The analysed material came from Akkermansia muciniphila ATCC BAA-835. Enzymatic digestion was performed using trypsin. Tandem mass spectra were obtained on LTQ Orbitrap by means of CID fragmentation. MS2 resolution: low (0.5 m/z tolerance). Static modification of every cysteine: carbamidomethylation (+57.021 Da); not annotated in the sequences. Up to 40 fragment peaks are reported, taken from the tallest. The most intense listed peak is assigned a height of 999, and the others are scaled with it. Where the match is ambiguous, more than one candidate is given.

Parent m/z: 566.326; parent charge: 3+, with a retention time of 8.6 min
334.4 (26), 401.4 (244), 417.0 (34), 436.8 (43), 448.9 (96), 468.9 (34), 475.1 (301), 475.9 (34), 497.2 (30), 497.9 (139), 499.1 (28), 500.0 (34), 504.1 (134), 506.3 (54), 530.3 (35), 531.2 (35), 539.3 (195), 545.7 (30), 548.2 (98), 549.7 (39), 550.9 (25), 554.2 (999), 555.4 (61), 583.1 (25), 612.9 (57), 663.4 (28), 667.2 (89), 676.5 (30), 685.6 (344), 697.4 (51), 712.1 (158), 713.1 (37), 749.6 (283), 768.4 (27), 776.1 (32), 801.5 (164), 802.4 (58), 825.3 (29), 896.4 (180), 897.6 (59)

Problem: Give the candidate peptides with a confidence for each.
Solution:
1. AKKPLETGAPEASAAKK (prob. 99%)

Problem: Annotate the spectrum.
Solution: y(8)^2+ = 401.4, y(4) = 417.0, y(9)^2+ = 436.8, b(9)^2+ = 448.9, b(15)^3+ = 475.1, b(10)^2+ = 497.2, y(5) = 504.1, b(6) = 667.2, y(14)^2+ = 685.6, b(15)^2+ = 712.1, y(15)^2+ = 749.6, b(7) = 768.4, y(8) = 801.5, y(8) 13C = 802.4, b(8) = 825.3, b(9) = 896.4

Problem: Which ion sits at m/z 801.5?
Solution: Assignment for m/z 801.5: y(8), i.e. the last 8 residues (PEASAAKK), charge 1+.

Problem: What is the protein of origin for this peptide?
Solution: Uncharacterized protein (Amuc_1129, B2UR70), residues 2 to 18.

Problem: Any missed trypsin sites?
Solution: 2 left uncut: after K2 and K16.

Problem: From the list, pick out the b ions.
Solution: b6, b7, b8, b9, b10 and b15.